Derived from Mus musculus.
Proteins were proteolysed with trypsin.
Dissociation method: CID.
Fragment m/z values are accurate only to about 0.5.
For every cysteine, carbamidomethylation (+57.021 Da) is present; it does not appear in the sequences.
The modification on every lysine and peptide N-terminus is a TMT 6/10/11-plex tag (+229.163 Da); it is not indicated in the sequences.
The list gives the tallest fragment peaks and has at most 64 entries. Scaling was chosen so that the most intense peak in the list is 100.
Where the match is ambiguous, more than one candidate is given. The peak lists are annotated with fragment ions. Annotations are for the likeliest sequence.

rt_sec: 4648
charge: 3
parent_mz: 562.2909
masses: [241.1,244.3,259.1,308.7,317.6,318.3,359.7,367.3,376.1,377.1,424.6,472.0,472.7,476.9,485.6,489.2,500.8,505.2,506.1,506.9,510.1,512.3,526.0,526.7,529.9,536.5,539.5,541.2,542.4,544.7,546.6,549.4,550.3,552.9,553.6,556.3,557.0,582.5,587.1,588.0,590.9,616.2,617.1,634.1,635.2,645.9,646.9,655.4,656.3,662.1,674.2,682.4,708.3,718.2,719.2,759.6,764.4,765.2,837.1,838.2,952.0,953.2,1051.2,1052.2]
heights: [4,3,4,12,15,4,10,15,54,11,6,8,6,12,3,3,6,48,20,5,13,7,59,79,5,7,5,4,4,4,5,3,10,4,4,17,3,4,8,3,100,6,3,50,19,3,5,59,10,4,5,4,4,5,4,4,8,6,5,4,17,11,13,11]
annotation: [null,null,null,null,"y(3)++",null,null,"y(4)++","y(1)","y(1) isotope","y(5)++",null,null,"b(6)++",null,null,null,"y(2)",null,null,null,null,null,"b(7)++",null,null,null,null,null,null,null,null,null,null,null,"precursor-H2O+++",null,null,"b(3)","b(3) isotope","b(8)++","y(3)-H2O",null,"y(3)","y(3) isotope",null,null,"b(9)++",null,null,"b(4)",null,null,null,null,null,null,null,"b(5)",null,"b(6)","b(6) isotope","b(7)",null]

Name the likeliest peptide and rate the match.
NGWSYDVEEK (prob. 0.99)

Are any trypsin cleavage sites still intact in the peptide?
No.